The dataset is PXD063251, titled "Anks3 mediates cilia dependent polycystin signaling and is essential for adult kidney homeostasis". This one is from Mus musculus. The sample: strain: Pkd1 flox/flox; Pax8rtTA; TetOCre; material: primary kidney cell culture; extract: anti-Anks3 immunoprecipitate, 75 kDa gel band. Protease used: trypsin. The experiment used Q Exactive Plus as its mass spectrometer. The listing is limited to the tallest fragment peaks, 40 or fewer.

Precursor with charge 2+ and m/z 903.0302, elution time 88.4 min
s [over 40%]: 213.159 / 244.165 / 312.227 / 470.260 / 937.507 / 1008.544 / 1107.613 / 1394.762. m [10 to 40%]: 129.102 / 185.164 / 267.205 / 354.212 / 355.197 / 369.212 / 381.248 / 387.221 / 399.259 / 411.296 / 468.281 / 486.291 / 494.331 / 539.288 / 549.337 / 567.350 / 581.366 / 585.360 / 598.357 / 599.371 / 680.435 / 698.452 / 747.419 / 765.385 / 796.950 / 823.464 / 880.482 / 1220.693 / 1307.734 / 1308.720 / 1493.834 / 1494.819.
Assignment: VLVVSSIVAGGPQKPEPK, 0.99
PTMs: none; Monoisotopic mass: 1804.0458 Da; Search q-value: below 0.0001; From protein: Fragile X messenger ribonucleoprotein 1 (Fmr1, P35922); Taxon: Mus musculus; Observed mass: 1804.046 Da; Order not fixed by the main ion series: V1-L2, P12-Q13, P15-E16, P17-K18
Fragment annotation: 213.159 [b(2)], 1107.613 [y(11)], 1008.544 [y(10)], 312.227 [b(3)], 937.507 [y(9)], 1394.762 [y(14)], 244.165 [y(2)], 470.260 [y(4)], 1307.734 [y(13)], 185.164 [a(2)], 1220.693 [y(12)], 880.482 [y(8)], 567.350 [b(6)-H2O], 680.435 [b(7)-H2O], 1493.834 [y(15)], 823.464 [y(7)], 747.419 [y(15)++], 411.296 [b(4)], 354.212 [internal-PQK], 399.259 [internal-LVVS], 598.357 [y(5)], 796.950 [y(16)++], 387.221 [internal-VSSI], 585.360 [b(6)], 355.197 [y(3)-H2O], 129.102 [y(1)-H2O]